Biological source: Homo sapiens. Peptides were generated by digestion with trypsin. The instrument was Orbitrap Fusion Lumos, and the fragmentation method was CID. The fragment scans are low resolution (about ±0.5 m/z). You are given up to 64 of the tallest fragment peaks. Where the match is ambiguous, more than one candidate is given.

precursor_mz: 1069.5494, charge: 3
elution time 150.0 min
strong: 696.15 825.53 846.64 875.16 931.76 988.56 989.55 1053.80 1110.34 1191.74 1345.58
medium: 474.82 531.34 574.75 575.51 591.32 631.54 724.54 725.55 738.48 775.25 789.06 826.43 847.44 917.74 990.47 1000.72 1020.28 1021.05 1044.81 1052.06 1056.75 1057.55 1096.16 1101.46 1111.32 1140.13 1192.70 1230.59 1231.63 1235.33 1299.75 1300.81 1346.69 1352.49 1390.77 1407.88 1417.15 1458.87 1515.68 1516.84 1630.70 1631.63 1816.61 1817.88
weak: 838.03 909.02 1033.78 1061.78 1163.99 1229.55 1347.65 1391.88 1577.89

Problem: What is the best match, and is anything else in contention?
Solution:
  (tmt)-K(tmt)MVMISLEGEDGLDEIYSFSESLR | high

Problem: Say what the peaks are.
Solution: {"b4^2": 474.82, "b5^2": 531.34, "b6^2": 574.75, "y5": 591.32, "b7^2": 631.54, "b8^2": 696.15, "b9^2": 724.54, "y6": 738.48, "b10^2": 789.06, "y7": 825.53, "y7 isotope": 826.43, "b11^2": 846.64, "b12^2": 875.16, "y16^2": 909.02, "b13^2": 931.76, "y8": 988.56, "b15^2": 1053.80, "y9": 1101.46, "b16^2": 1110.34, "b17^2": 1191.74, "y10": 1230.59, "y10 isotope": 1231.63, "b18^2": 1235.33, "b19-18^2": 1299.75, "y11": 1345.58, "y11 isotope": 1346.69, "b20^2": 1352.49, "b8": 1390.77, "b8 isotope": 1391.88, "b21-18^2": 1407.88, "b21^2": 1417.15, "y13": 1515.68, "b23^2": 1516.84, "y14": 1630.70, "y14 isotope": 1631.63}

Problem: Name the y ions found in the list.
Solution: y5, y6, y7, y8, y9, y10, y11, y13, y14 and y16.

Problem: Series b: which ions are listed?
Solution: b4, b5, b6, b7, b8, b9, b10, b11, b12, b13, b15, b16, b17, b18, b20, b21 and b23.

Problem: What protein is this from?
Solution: X-ray repair cross-complementing protein 5 (XRCC5, P13010), residues 209 to 232.